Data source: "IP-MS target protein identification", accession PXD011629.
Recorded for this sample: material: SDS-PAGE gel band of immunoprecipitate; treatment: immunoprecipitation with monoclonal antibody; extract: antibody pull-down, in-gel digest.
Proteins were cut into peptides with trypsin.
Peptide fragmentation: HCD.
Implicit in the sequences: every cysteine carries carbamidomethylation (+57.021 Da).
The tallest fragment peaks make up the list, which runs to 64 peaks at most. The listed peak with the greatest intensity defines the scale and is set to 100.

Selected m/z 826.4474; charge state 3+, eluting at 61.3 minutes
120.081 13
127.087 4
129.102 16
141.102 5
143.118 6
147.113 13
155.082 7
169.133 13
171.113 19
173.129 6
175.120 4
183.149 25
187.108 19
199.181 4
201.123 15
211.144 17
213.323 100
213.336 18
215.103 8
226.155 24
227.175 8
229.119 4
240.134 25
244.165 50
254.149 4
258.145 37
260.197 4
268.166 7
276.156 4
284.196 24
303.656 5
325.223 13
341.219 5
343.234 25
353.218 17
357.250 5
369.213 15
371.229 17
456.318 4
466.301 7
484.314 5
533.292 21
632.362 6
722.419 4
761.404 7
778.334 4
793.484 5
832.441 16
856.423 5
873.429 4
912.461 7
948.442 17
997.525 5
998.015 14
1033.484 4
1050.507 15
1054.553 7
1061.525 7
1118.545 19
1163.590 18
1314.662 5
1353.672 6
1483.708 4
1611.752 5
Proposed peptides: {"LGSLIGLIVEEGEDW(ox)KHVEIPK": 0.70, "something unlisted": 0.30}
Assigned peaks: y1-H2O at 129.102, a2 at 143.118, y1 at 147.113, b2 at 171.113, y2-H2O at 226.155, b3-H2O at 240.134, y2 at 244.165, b3 at 258.145, int LIG at 284.196, a4 at 343.234, b4-H2O at 353.218, y3 at 357.250, b4 at 371.229, a5 at 456.318, b5-H2O at 466.301, b5 at 484.314, y6 at 722.419, y15++ at 912.461, y11 at 1353.672, y13 at 1611.752